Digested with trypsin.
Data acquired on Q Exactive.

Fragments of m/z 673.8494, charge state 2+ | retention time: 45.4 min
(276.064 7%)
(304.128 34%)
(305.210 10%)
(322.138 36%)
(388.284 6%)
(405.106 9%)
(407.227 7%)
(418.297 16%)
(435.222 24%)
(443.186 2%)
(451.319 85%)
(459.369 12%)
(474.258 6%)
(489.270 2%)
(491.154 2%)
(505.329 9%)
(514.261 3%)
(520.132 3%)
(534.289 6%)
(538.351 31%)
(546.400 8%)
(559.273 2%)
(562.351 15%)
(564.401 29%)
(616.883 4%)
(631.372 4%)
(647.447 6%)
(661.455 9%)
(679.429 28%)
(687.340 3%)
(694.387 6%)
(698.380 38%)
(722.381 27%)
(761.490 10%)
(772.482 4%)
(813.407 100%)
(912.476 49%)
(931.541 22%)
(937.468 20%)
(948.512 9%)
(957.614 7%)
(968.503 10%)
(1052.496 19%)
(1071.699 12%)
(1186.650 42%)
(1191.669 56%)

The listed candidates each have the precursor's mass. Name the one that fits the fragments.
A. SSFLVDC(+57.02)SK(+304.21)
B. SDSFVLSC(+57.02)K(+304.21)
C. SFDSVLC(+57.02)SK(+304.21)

SSFLVDC(+57.02)SK(+304.21), choice A.

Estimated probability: 0.99
Explained peaks:
451.32  y1
538.35  y2
698.38  y3
813.41  y4
912.48  y5
322.14  b3
435.22  b4
534.29  b5
304.13  b3-H2O
407.23  a4
276.06  internal-DC(+57.02)